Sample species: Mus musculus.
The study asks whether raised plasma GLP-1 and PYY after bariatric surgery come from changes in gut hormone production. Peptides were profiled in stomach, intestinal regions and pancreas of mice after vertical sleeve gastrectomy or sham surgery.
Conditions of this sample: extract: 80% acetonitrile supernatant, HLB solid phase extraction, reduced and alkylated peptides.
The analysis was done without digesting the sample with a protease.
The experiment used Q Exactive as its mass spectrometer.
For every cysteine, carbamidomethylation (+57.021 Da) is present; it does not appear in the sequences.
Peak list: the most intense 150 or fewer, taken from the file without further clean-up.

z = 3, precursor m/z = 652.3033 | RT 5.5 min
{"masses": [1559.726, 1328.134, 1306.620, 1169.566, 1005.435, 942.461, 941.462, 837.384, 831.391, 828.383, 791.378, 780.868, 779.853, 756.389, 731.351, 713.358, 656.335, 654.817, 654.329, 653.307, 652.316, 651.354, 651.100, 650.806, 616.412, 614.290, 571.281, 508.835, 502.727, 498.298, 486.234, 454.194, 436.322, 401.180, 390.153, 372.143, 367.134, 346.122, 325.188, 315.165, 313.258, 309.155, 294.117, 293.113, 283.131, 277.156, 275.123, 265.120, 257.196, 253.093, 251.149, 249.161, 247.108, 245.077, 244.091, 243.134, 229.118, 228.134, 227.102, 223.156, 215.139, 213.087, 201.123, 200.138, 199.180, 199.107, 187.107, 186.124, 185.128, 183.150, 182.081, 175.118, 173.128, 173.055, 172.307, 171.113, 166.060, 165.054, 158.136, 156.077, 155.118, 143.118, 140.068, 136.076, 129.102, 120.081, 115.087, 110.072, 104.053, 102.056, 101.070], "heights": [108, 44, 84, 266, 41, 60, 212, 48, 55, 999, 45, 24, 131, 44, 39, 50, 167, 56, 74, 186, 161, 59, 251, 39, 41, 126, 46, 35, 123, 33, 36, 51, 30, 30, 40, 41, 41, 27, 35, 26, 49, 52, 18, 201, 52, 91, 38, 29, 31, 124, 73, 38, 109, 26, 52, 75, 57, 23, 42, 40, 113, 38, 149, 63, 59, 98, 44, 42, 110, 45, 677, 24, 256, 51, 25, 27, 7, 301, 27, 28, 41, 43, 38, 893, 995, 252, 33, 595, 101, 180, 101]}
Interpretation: GDAVRDVDIIDHHDNTY
Match probability: 99%
Runners-up: none
PTMs: none | Molecular formula: C82H123N25O31 | Mass error: +3.3 ppm | Explained intensity: 45% | Cleavages seen: 11 of 16 | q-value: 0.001 | Protein match: Filamin-A (Flna, Q8BTM8) | Residues: 917-933 | Organism: Mus musculus | Neutral mass: 1953.888 Da | Residues whose order the peaks leave open: G1-D2, V4-D6, I10-D11, H13-D14
Identified fragments: 182.081: y1 +Y | 283.131: y2 +T | 173.055: b2 +GD | 244.091: b3 +A | 614.290: b6 +VRD | 713.358: b7 +V | 828.383: b8 +D | 941.462: b9 +I | 1169.566: b11 +ID | 1306.620: b12 +H | 779.853: b14²⁺ +HD | 265.120: y2-H2O | 143.118: internal-AV-CO | 171.113: internal-AV | 201.123: internal-DI-CO | 229.118: internal-DI | 253.093: internal-DH | 275.123: internal-HH | 367.134: internal-HDN | 390.153: internal-DHH | 110.072: imm. H | 136.076: imm. Y | 942.461: b9 iso1